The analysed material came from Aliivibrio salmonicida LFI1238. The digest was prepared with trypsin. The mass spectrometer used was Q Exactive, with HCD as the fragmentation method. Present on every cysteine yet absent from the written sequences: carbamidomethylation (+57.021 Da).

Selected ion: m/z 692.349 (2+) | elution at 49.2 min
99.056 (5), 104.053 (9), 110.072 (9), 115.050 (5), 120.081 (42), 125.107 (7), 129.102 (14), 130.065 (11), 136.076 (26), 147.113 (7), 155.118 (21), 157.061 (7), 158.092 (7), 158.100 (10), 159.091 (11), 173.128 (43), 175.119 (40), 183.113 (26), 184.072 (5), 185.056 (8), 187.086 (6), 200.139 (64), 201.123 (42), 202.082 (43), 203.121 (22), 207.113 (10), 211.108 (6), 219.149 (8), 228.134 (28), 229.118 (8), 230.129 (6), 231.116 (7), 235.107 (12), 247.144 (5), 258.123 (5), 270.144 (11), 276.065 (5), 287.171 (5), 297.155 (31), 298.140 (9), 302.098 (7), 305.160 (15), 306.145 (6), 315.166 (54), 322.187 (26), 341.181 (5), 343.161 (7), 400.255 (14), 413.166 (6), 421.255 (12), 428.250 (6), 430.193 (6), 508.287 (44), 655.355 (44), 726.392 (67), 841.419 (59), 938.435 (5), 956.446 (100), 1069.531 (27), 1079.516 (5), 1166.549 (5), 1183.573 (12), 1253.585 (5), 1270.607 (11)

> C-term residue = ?
Arginine (R).

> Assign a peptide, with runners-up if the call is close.
LSNLDDAFSVFR
Probability: 0.99

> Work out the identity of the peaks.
{"175.119": "y1", "322.187": "y2", "421.255": "y3", "508.287": "y4", "655.355": "y5", "726.392": "y6", "841.419": "y7", "956.446": "y8", "1069.531": "y9", "1183.573": "y10", "1270.607": "y11", "201.123": "b2", "315.166": "b3", "428.250": "b4", "158.092": "y1-NH3", "305.160": "y2-NH3", "938.435": "y8-H2O", "1166.549": "y10-NH3", "1253.585": "y11-NH3", "183.113": "b2-H2O", "297.155": "b3-H2O", "298.140": "b3-NH3", "173.128": "a2", "287.171": "a3", "400.255": "a4", "184.072": "int(SN-H2O)", "200.139": "int(NL-CO)", "202.082": "int(SN)", "207.113": "int(FS-CO)", "219.149": "int(VF-CO)", "228.134": "int(NL)", "229.118": "int(LD)", "235.107": "int(FS)", "247.144": "int(VF)", "302.098": "int(DDA)", "306.145": "int(AFS)", "343.161": "int(NLD)", "430.193": "int(SNLD)", "120.081": "imm. F"}

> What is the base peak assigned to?
m/z 956.446 = y8; the last 8 residues (DDAFSVFR), charge 1+.